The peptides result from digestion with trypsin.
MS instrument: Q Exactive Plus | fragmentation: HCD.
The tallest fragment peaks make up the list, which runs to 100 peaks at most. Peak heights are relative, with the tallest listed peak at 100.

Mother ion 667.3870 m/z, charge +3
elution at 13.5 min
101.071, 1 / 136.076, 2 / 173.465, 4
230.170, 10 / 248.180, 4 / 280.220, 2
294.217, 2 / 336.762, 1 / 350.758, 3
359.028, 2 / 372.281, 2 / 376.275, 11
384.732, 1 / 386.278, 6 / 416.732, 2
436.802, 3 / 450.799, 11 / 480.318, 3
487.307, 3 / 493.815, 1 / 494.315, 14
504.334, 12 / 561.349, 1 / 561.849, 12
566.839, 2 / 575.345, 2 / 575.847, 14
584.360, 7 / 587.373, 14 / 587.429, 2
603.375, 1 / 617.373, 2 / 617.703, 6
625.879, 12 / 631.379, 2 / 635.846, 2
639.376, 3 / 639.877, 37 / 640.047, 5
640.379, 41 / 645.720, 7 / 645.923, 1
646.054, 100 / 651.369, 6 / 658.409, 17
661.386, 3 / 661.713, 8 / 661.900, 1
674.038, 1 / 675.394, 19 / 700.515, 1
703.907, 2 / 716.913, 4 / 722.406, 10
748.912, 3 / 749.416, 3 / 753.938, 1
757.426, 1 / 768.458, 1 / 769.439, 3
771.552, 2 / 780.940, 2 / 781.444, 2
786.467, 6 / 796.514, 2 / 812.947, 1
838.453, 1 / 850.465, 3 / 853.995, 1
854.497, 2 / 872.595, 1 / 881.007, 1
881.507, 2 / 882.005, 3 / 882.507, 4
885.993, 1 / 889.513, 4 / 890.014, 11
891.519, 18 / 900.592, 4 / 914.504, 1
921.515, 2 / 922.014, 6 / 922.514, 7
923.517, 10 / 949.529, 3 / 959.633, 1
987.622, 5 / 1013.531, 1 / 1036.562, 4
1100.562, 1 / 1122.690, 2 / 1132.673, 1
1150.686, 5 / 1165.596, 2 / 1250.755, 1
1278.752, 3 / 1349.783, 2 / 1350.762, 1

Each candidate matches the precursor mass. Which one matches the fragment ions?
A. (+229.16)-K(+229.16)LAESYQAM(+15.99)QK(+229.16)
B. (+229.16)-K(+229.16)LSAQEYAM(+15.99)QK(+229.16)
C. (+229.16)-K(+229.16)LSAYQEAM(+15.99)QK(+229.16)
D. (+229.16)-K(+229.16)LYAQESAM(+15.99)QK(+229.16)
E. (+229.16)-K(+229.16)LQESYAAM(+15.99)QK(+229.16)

A

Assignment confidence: 99%
Peak assignments:
mz,ion
376.275,y1
504.334,y2
651.369,y3
722.406,y4
850.465,y5
1013.531,y6
1100.562,y7
587.429,b1
294.217,b1++
700.515,b2
350.758,b2++
771.552,b3
386.278,b3++
900.592,b4
450.799,b4++
987.622,b5
494.315,b5++
1150.686,b6
575.847,b6++
1278.752,b7
639.877,b7++
1349.783,b8
675.394,b8++
748.912,b9++
812.947,b10++
487.307,y2-NH3
587.373,y3-CH4SO
658.409,y4-CH4SO
786.467,y5-CH4SO
949.529,y6-CH4SO
1036.562,y7-CH4SO
1132.673,b6-H2O
566.839,b6-H2O++
872.595,a4
959.633,a5
1122.690,a6
1250.755,a7
646.054,prec-CH4SO+++
661.386,prec-H2O+++
661.713,prec-NH3+++
101.071,imm(Q)
136.076,imm(Y)
230.170,cleaved tag
640.379,b7++ isotope
749.416,b9++ isotope